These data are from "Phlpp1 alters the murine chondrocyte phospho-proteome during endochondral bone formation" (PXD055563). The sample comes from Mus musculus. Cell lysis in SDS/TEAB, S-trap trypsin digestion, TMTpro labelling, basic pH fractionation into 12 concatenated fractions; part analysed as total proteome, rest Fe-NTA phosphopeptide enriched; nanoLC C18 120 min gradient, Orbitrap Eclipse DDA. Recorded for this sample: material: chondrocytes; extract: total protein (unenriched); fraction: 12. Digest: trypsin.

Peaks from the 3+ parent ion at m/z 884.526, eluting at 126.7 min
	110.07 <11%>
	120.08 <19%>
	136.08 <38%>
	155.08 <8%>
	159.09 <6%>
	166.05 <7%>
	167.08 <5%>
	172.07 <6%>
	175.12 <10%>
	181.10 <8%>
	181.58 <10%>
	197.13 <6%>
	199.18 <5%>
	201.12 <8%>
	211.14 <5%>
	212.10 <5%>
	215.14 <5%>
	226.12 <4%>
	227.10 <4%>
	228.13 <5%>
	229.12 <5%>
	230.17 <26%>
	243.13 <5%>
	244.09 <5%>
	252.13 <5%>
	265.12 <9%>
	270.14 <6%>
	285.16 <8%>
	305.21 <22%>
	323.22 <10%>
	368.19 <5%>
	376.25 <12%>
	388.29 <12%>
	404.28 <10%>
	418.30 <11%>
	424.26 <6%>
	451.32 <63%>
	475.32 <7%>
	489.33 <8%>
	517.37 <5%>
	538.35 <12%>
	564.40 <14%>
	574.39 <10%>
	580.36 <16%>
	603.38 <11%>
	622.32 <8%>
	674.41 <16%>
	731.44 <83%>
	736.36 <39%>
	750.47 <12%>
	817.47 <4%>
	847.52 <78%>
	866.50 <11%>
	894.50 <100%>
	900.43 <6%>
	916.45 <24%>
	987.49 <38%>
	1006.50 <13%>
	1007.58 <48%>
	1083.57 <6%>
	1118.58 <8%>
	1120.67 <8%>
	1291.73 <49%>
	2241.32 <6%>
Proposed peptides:
1. (+304.21)-ALNAGYILNGLTVSIPGLEK(+304.21) | very high, 99%
Mods: a TMTpro tag on the N-terminus and a TMTpro tag on K20 | Matched intensity: 62% | Bond coverage: 13 of 19 | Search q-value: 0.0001 | From protein: Coatomer subunit gamma-1 (Copg1, Q9QZE5) | Residues: 541-560 | Taxon: Mus musculus | Precursor neutral mass: 2650.556 Da
Fragment matches: 136.08 -> imm Y, 155.08 -> internal PG, 172.07 -> internal NG, 197.13 -> internal LT-H2O, 201.12 -> internal TV, 211.14 -> internal IP, 215.14 -> internal LT, 228.13 -> internal LN, 243.13 -> internal LE, 285.16 -> internal LNG, 305.21 -> tag ion, 376.25 -> b1, 424.26 -> y5^2, 451.32 -> y1, 489.33 -> b2, 580.36 -> y2, 603.38 -> b3, 674.41 -> b4, 731.44 -> b5, 750.47 -> y4, 847.52 -> y5, 866.50 -> a6, 894.50 -> b6, 1007.58 -> b7, 1120.67 -> b8, 1291.73 -> b10